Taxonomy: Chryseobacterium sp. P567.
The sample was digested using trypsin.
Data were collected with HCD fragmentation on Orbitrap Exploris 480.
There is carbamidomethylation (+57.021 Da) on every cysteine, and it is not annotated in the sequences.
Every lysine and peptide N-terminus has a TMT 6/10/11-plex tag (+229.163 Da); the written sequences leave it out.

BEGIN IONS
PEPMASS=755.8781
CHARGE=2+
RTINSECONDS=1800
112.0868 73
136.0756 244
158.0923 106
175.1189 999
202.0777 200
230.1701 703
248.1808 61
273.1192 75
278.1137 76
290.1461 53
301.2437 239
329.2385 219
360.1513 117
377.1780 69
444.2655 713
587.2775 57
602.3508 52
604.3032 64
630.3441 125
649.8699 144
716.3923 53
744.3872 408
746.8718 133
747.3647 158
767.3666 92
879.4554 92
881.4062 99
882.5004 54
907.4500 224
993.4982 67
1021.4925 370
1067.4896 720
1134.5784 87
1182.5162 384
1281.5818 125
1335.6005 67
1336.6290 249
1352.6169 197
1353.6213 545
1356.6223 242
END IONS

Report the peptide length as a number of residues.
10 residues.

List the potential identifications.
1. VDWNYNLSN[Deamidated]R - very high

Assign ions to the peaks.
y(1) 175.12, y(2) 290.15, y(3) 377.18, y(5) 604.30, y(6) 767.37, y(7) 881.41, y(8) 1067.49, y(9) 1182.52, b(1) 329.24, b(2) 444.27, b(3) 630.34, b(4) 744.39, b(5) 907.45, b(6) 1021.49, b(7) 1134.58, b(9) 1336.63, y(1)-NH3 158.09, y(2)-NH3 273.12, y(3)-NH3 360.15, y(5)-NH3 587.28, a(1) 301.24, a(3) 602.35, a(4) 716.39, a(5) 879.46, a(6) 993.50, p-H2O(2+) 746.87, p-NH3(2+) 747.36, NY internal 278.11, immonium R-NH3 112.09, immonium Y 136.08, intact tag 230.17

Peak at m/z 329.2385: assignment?
m/z 329.2385 represents b(1), namely the first residue (V), charge 1+.

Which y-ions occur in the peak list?
y1, y2, y3, y5, y6, y7, y8 and y9.